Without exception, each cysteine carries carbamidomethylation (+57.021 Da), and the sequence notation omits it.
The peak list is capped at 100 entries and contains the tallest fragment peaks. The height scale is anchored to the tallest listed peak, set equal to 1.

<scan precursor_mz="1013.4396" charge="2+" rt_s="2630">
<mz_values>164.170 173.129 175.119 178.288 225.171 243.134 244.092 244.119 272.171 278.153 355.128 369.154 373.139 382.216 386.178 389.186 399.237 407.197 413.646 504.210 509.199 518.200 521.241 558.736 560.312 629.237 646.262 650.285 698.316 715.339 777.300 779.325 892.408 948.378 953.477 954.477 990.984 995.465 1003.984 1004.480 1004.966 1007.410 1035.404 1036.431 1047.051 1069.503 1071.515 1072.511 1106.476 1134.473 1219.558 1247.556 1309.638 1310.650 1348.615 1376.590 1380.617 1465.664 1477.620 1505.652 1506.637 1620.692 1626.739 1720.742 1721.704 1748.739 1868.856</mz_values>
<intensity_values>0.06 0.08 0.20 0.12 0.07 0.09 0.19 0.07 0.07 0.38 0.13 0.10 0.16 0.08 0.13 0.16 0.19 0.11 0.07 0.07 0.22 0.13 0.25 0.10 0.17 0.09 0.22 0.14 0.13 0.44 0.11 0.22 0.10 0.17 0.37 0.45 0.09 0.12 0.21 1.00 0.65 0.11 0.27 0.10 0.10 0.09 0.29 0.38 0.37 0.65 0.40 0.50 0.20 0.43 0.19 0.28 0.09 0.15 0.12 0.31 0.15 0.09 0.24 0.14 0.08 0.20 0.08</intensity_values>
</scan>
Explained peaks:
mz,ion
278.15,y2
355.13,internal EEN-H2O
369.15,b3-NH3
373.14,internal EEN
386.18,b3
389.19,y3-H2O
407.20,y3
504.21,y4-NH3
509.20,b9-H2O++
518.20,b9++
521.24,y4
558.74,b10-H2O++
629.24,b5-NH3
646.26,b5
650.29,y5
777.30,b6
779.33,y6
892.41,y7
948.38,b8
1007.41,a9
1035.40,b9
1106.48,a10
1134.47,b10
1219.56,a11
1247.56,b11
1376.59,b12
1380.62,y12
1505.65,b13
1720.74,a15
1748.74,b15
Matches:
* NRDMEMGNSVIEENEMK (prob. 0.99)
Mods: none
Calculated mass: 2024.8602 Da
Precursor mass error: +2.2 ppm
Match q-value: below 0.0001
Protein match: Amino acid transporter (SLC1A3, A0A6J2E3W9)
Measured neutral mass: 2024.865 Da
Residues whose order the peaks leave open: N1-D3, M4-E5, G7-N8, M16-K17
Probable second peptide in the scan: RIEGSGDQIDTYELSGGAR (2+), giving y1 175.12, b3 399.24, y6 560.31, b7 715.34, y9 953.48, b10 1071.52, y12 1309.64

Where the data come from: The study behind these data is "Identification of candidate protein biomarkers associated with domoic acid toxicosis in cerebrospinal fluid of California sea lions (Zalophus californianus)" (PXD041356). Derived from Zalophus californianus. The sample: material: cerebrospinal fluid; setting: stranded animals in rehabilitation, collected post-mortem. Enzyme: trypsin. The experiment used Orbitrap Fusion Lumos as its mass spectrometer.